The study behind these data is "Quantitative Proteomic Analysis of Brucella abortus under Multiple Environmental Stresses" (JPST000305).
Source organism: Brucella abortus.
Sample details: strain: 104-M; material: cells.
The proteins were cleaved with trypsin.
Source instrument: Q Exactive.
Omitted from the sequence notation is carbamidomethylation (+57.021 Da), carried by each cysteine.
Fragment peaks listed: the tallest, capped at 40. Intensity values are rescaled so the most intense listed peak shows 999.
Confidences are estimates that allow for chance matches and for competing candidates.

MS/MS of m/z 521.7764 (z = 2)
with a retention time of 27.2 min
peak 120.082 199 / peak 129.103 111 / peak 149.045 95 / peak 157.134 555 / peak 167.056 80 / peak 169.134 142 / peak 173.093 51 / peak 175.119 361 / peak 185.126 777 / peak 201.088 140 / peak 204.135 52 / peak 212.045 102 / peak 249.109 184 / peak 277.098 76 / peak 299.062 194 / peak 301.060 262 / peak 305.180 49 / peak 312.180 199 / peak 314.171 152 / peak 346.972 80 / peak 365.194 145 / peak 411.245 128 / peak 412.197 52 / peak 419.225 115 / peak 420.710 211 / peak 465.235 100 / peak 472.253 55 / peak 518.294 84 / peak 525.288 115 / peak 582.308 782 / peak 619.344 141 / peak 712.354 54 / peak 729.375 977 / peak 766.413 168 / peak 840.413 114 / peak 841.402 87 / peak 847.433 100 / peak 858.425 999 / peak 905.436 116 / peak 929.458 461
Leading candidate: LAEFGNVHR 99%
PTMs: none | Chemical formula: C46H71N15O13 | Calculated monoisotopic mass: 1041.5356 Da | Mass error: +2.6 ppm | Source protein: Threonine--tRNA ligase (thrS, Q57D65) | Location: 364-372 | Protein's organism: Brucella abortus | Neutral mass: 1041.538 Da
Peak labels:
| m/z | ion |
|---|---|
| 175.12 | y1 |
| 312.18 | y2 |
| 411.25 | y3 |
| 525.29 | y4 |
| 582.31 | y5 |
| 729.38 | y6 |
| 365.19 | y6 2+ |
| 858.43 | y7 |
| 929.46 | y8 |
| 465.24 | y8 2+ |
| 185.13 | b2 |
| 314.17 | b3 |
| 712.35 | y6-NH3 |
| 840.41 | y7-H2O |
| 841.40 | y7-NH3 |
| 420.71 | y7-H2O 2+ |
| 157.13 | a2 |
| 173.09 | internal-AE-CO |
| 201.09 | internal-AE |
| 120.08 | immonium F |
Looks chimeric with: M(+15.99)EFTVNTGK/2 at m/z 521.75, with y2 204.14, y3 305.18, y4 419.23, y5 518.29, y6 619.34, y7 766.41